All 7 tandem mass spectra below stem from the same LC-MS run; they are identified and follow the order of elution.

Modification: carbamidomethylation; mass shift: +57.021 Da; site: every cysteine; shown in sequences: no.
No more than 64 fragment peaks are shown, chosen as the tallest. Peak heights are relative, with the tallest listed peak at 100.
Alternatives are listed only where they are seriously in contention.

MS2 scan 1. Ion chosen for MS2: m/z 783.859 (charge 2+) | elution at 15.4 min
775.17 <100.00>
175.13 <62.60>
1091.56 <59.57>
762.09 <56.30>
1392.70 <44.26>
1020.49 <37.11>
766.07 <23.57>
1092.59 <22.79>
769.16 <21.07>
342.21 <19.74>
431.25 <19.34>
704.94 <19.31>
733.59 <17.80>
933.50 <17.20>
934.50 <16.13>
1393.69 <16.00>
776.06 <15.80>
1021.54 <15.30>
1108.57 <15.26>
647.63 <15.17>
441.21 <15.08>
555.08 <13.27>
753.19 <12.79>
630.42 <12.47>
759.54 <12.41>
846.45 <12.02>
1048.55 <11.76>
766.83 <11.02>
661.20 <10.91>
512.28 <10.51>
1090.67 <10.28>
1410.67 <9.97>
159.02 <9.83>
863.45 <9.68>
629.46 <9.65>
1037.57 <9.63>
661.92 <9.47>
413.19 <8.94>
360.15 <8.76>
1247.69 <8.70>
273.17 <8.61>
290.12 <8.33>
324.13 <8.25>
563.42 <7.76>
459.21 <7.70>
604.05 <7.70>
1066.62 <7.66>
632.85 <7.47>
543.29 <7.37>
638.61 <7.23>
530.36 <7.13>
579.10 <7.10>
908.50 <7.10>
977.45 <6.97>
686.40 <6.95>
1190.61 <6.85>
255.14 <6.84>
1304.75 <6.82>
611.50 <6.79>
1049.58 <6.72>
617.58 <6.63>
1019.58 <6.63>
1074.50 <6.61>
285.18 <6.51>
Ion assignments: y1 +R at 175.13 | y2 +D at 290.12 | y5 +SNR at 647.63 | y7 +SE at 863.45 | y9 +SS at 1037.57 | y10 +A at 1108.57 | y10^2 at 555.08 | y12^2 +GV at 632.85 | y14^2 +SG at 704.94 | y15^2 +G at 733.59 | b2 +TG at 159.02 | b5 +SGG at 360.15 | b6 +V at 459.21 | b7 +A at 530.36 | b8 +S at 617.58 | b15 at 1392.70 | y2-NH3 at 273.17 | y4-NH3 at 543.29 | y5-H2O at 629.46 | y6-NH3 at 759.54 | y7-NH3 at 846.45 | y8-NH3 at 933.50 | y9-H2O at 1019.58 | y9-NH3 at 1020.49 | y10-NH3 at 1091.56 | y11-NH3 at 1190.61 | y12-NH3 at 1247.69 | y13-NH3 at 1304.75 | b4-H2O at 285.18 | b5-H2O at 342.21 | b6-H2O at 441.21 | b7-H2O at 512.28 | b9-H2O at 686.40 | a6 at 431.25 | y5-NH3 or b14-H2O^2 at 630.42 | precursor-H2O^2 at 775.17 | y9-NH3 isotope at 1021.54 | y10-NH3 isotope at 1092.59 | b15 isotope at 1393.69
Ranked matches:
1. TGSGGVASSSESNRDR - almost certain, 99%
Calculated mass: 1565.7030 Da; Explained intensity: 70%; Bond coverage: 11 of 15; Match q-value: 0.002; Protein match: Splicing factor 3A subunit 2 (Sf3a2, Q62203); Species: Mus musculus; Residues the ladder does not order: S3-G4, S10-E11, S12-R14

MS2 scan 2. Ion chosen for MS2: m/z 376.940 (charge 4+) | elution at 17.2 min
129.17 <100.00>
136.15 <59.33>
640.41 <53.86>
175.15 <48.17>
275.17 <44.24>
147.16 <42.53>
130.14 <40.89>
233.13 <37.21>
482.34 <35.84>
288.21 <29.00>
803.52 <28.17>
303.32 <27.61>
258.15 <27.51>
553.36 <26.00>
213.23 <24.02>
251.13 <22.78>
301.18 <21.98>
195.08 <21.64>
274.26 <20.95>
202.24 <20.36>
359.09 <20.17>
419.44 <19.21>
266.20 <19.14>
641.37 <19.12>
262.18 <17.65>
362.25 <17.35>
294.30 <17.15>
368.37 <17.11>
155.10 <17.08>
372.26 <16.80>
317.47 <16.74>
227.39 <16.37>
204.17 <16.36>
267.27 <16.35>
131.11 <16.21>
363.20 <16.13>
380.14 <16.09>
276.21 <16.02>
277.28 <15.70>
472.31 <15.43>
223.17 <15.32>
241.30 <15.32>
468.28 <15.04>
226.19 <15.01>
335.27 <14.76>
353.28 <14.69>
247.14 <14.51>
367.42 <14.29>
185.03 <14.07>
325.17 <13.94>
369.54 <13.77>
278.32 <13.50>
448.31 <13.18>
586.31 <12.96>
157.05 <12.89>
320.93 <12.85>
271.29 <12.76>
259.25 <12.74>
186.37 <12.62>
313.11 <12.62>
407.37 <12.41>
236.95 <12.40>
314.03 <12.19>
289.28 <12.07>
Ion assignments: y1 +R at 175.15 | y2 +L at 288.21 | y4 +GH at 482.34 | y5 +A at 553.36 | y6 +S at 640.41 | y6^2 at 320.93 | y7 +Y at 803.52 | b2 +HH at 275.17 | b3^2 +K at 202.24 | b5^2 +SD at 303.32 | b4-H2O at 472.31 | a2 at 247.14 | Y immonium at 136.15 | y6 isotope at 641.37
Ranked matches:
1. HHKSDPYSAGHLR - almost certain, 99%
Calculated mass: 1503.7331 Da; Explained intensity: 31%; Bond coverage: 9 of 12; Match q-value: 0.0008; Protein match: Bromodomain-containing protein 4 (Brd4, Q9ESU6); Species: Mus musculus; Residues the ladder does not order: S4-D5, G10-H11

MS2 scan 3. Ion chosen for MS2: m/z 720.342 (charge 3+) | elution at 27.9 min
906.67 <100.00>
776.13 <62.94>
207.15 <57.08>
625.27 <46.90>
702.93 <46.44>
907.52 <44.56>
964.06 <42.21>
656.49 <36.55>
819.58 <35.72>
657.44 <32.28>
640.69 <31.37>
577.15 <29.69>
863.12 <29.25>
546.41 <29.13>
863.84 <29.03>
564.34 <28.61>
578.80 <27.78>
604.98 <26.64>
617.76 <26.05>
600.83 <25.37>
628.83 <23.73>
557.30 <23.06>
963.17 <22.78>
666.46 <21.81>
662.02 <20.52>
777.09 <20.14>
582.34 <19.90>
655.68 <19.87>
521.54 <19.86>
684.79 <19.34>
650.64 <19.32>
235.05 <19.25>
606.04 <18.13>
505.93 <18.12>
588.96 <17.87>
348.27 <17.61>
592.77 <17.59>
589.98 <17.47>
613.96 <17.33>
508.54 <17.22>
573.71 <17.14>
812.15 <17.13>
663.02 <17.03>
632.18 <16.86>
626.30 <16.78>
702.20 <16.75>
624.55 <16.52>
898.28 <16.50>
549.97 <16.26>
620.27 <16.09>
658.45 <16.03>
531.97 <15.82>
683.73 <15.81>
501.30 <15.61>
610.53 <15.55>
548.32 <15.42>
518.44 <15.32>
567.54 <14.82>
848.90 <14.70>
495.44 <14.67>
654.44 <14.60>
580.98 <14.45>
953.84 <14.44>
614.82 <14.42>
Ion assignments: y5 at 625.27 | y11^2 at 640.69 | y12^2 +S at 683.73 | y14^2 +PS at 776.13 | y15^2 +S at 819.58 | y16^2 +S at 863.12 | y17^2 +S at 906.67 | y18^2 +I at 963.17 | b2 +SF at 235.05 | b3 +I at 348.27 | a2 at 207.15 | y5 isotope at 626.30
Ranked matches:
1. SFISSSPSSPSRAQDHESPR - almost certain, 99%
Calculated mass: 2158.0039 Da; Explained intensity: 29%; Bond coverage: 8 of 19; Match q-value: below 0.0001; Residues the ladder does not order: S1-F2, P7-S8, P10-D15, H16-R20

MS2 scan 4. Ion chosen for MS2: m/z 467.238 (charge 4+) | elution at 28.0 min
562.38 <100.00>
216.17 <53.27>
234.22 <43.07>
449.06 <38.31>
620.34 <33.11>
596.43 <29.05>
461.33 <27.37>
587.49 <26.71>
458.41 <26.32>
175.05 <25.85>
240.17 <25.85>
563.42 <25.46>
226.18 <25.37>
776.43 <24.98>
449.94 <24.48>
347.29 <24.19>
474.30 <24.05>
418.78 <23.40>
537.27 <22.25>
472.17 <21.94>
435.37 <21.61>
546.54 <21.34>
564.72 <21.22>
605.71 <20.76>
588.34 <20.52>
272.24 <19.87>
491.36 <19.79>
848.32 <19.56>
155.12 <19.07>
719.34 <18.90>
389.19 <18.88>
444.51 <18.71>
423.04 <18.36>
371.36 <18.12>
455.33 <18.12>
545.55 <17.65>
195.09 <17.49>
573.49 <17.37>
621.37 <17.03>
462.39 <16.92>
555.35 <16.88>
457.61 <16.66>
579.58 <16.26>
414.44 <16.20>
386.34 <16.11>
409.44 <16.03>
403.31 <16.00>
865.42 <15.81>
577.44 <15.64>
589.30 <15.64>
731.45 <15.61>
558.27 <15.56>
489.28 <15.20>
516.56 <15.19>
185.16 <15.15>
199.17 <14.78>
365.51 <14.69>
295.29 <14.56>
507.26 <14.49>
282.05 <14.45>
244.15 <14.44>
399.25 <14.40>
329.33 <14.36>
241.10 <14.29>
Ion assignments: y2 +SK at 234.22 | y3 +L at 347.29 | y4 +N at 461.33 | y5 +T at 562.38 | y7 +TI at 776.43 | b3 +KEM at 389.19 | b6 +TND at 719.34 | b7 +E at 848.32 | b10^2 +KNT at 596.43 | y2-H2O at 216.17 | b2-H2O at 240.17 | y5 isotope at 563.42
Ranked matches:
1. KEMTNDEKNTITNLSK - almost certain, 99%
Calculated mass: 1864.9200 Da; Explained intensity: 29%; Bond coverage: 9 of 15; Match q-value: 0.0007; Protein match: DNA topoisomerase 1 (Top1, Q04750); Species: Mus musculus; Residues the ladder does not order: K1-M3, T4-D6, K8-N9, S15-K16

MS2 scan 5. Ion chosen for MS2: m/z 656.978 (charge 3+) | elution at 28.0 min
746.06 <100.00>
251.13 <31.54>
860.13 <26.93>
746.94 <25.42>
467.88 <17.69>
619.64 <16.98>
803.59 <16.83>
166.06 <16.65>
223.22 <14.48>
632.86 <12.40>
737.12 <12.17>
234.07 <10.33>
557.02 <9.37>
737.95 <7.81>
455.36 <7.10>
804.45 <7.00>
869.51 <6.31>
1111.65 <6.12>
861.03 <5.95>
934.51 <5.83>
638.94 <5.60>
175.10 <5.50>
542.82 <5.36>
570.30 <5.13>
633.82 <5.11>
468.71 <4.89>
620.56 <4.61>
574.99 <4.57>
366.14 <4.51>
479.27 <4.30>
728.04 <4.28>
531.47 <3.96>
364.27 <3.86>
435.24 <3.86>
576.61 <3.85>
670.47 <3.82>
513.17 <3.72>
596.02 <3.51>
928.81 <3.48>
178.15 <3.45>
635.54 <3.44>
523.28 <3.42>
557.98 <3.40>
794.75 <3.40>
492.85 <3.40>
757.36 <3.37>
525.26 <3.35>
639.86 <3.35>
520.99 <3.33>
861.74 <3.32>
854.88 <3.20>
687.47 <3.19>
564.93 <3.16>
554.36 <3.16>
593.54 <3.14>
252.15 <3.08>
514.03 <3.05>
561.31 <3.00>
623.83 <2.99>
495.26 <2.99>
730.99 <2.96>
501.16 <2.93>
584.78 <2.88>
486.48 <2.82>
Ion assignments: y1 +R at 175.10 | y2^2 +R at 166.06 | y8 at 934.51 | y8^2 at 467.88 | y9^2 +D at 525.26 | y13^2 at 746.06 | y14^2 +D at 803.59 | y15^2 +I at 860.13 | y16^3 +H at 619.64 | b2 +IH at 251.13 | b3 +I at 364.27 | b4 +D at 479.27 | b2-NH3 at 234.07 | a2 at 223.22 | y11^2 or b11-H2O^2 at 632.86 | y13-H2O^2 or y13-NH3^2 at 737.12
Ranked matches:
1. IHIDPESQDCSPATSRR - almost certain, 99%
Calculated mass: 1967.9119 Da; Explained intensity: 57%; Bond coverage: 8 of 16; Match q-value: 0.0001; Protein match: PDZ and LIM domain protein 4 (Pdlim4, P70271); Species: Mus musculus; Residues the ladder does not order: P5-Q8, C10-S15

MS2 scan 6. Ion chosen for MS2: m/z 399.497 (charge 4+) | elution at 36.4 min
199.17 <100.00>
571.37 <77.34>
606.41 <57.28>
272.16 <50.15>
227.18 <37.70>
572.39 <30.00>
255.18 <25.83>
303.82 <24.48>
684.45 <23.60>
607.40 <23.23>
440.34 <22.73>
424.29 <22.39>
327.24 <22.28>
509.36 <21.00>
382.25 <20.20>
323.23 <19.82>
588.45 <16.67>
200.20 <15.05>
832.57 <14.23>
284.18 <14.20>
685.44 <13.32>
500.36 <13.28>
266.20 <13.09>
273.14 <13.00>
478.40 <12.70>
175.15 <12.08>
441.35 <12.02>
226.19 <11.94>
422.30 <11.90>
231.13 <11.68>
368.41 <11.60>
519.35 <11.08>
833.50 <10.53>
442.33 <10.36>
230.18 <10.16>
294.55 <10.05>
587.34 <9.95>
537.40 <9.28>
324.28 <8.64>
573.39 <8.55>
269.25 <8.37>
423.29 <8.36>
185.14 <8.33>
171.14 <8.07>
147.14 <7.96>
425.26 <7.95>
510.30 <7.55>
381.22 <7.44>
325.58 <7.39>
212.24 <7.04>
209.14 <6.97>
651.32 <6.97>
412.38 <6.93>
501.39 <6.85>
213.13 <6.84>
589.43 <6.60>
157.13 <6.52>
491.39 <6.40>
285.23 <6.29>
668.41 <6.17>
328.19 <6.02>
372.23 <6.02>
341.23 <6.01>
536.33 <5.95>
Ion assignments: y1 +K at 147.14 | y2 +H at 284.18 | y3 +K at 412.38 | y4 +P at 509.36 | y4^2 at 255.18 | y5 +P at 606.41 | y5^2 at 303.82 | y6^2 +E at 368.41 | y7 +P at 832.57 | y9^2 +KI at 537.40 | b2 +LL at 227.18 | b7^2 at 382.25 | y2-H2O at 266.20 | y4-H2O at 491.39 | b2-H2O at 209.14 | a2 at 199.17 | y4 isotope at 510.30 | y5 isotope at 607.40
Ranked matches:
1. LLPPTKIPEPPKHK - almost certain, 99%
Calculated mass: 1593.9606 Da; Explained intensity: 40%; Bond coverage: 9 of 13; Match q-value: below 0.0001; Protein match: Large ribosomal subunit protein mL49 (Mrpl49, Q9CQ40); Species: Mus musculus; Residues the ladder does not order: P3-T5, K6-I7

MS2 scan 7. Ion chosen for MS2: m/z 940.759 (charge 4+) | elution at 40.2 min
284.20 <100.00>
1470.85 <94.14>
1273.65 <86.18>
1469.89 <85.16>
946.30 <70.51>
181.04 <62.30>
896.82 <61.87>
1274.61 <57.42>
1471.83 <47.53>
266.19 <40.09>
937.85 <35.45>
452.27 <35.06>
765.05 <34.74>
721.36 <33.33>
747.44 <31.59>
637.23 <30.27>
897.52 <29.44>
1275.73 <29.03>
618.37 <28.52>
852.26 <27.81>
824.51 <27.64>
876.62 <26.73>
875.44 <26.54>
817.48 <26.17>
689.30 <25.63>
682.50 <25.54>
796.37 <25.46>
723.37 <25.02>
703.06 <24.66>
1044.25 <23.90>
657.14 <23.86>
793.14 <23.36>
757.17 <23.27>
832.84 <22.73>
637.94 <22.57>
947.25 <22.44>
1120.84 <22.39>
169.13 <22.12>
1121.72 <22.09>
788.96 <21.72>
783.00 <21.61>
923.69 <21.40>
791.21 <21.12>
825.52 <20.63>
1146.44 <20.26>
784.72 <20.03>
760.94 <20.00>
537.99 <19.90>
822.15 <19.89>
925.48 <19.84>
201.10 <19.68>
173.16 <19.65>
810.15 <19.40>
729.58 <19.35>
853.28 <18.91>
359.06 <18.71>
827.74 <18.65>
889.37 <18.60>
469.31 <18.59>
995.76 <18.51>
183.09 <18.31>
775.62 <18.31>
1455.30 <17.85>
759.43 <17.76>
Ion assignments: y6 at 618.37 | y7 +E at 747.44 | y8 +Q at 875.44 | y12 at 1273.65 | y14 +PV at 1469.89 | y28^3 at 937.85 | y33^3 at 1120.84 | b2 +VT at 201.10 | b23^2 at 1146.44 | b2-H2O at 183.09 | b3-H2O at 284.20 | a2 at 173.16 | a8 at 824.51 | y12 isotope at 1274.61 | y14 isotope at 1470.85
Ranked matches:
1. VTTVPPEKPATPQKASATTASKVPVPAETQEVAVSSR - highly likely, 90%
Calculated mass: 3759.0054 Da; Explained intensity: 34%; Bond coverage: 8 of 36; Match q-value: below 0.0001; Protein match: Nascent polypeptide-associated complex subunit alpha, muscle-specific form (Naca, P70670); Species: Mus musculus; Residues the ladder does not order: V1-T2, T3-V4, P5-P9, A10-V23, P24-V25, P26-T29, V32-R37

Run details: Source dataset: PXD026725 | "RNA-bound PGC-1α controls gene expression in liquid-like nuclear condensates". Organism: Mus musculus. Proteins were digested with trypsin. Low-resolution MS/MS; allow 0.5 m/z on fragment masses.